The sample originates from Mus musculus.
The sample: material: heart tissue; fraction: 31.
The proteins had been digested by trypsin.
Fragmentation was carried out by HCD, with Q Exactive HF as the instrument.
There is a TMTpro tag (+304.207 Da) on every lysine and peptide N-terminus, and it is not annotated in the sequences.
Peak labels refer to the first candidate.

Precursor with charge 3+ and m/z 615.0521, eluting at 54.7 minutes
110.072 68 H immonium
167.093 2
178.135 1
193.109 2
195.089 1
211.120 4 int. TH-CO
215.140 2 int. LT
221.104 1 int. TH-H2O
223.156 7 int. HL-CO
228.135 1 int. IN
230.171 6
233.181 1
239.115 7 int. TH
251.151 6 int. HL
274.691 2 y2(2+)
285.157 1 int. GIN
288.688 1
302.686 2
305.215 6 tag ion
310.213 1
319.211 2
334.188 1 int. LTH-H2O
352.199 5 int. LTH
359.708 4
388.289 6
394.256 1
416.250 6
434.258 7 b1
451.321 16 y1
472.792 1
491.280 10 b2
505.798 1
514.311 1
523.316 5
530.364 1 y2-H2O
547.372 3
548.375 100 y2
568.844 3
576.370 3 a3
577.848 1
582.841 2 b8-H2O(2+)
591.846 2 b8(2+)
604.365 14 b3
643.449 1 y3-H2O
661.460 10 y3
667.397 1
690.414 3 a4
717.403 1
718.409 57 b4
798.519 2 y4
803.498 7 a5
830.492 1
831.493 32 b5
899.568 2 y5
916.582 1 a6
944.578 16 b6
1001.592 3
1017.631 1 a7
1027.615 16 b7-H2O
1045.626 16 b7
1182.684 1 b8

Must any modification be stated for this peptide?
No modifications to list.

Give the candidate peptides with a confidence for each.
EGINILTHLPK
P(correct): 99%
Other possibilities: none close

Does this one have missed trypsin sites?
The peptide contains none.

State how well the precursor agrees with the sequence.
The calculated m/z comes out at 615.0481, for an error of +6.5 ppm.

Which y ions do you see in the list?
y1, y2, y3, y4 and y5.